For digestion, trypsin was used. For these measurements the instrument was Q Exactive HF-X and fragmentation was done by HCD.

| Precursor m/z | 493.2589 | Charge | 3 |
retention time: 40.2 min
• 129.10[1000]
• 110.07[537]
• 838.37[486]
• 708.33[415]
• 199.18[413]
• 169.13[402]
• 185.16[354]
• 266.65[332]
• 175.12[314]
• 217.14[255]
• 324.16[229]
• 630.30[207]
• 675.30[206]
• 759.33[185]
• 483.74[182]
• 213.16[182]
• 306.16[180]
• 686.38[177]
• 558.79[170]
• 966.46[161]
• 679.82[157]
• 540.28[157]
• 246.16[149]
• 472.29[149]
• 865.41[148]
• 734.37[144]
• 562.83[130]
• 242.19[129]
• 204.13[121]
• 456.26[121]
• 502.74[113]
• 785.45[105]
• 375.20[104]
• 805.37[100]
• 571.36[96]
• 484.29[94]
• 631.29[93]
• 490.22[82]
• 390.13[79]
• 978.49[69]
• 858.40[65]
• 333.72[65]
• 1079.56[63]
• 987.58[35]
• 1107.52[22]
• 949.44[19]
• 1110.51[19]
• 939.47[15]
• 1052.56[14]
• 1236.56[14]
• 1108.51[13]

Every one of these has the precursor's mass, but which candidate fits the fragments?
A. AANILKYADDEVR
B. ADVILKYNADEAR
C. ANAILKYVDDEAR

Result: B, ADVILKYNADEAR.

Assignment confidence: 99%
Annotation: y7 at 838.37, y1 at 175.12, y6 at 675.30, y8 2+ at 483.74, y8 at 966.46, y9 2+ at 540.28, y2 at 246.16, b7-H2O at 785.45, y3 at 375.20, y4 at 490.22, y9 at 1079.56, y8-NH3 at 949.44